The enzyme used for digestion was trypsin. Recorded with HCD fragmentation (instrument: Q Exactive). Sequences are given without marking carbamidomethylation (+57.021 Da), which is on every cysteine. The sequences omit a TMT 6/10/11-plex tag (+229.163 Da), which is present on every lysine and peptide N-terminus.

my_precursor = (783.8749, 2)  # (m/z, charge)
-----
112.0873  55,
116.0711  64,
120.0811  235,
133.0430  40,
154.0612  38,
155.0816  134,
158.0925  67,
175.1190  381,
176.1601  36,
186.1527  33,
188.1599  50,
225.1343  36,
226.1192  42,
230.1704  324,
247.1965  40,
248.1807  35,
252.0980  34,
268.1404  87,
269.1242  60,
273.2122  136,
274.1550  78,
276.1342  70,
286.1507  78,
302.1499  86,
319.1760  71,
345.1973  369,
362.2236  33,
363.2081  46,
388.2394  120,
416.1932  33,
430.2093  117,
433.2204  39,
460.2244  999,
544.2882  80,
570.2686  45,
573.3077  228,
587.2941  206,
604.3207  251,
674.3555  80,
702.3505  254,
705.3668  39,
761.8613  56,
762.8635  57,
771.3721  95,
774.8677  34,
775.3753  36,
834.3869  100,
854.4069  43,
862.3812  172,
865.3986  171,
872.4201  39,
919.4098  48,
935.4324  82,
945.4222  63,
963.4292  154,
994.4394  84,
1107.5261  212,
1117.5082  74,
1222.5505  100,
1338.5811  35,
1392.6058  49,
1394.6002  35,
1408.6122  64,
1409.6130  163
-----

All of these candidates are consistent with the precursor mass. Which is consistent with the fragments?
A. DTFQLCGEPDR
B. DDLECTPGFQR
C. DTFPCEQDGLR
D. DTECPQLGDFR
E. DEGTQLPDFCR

B

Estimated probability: 99%
Ion assignments: 175.12 -> y1 | 604.32 -> y5 | 705.37 -> y6 | 865.40 -> y7 | 994.44 -> y8 | 1107.53 -> y9 | 1222.55 -> y10 | 345.20 -> b1 | 460.22 -> b2 | 573.31 -> b3 | 702.35 -> b4 | 862.38 -> b5 | 963.43 -> b6 | 1117.51 -> b8 | 158.09 -> y1-NH3 | 286.15 -> y2-NH3 | 433.22 -> y3-NH3 | 587.29 -> y5-NH3 | 945.42 -> b6-H2O | 674.36 -> a4 | 834.39 -> a5 | 935.43 -> a6 | 774.87 -> prec-H2O 2+ | 155.08 -> int PG | 276.13 -> int FQ | 302.15 -> int PGF | 430.21 -> int PGFQ | 112.09 -> imm. R-NH3 | 120.08 -> imm. F | 133.04 -> imm. C(cam) | 230.17 -> whole tag | 775.38 -> prec-H2O 2+ iso1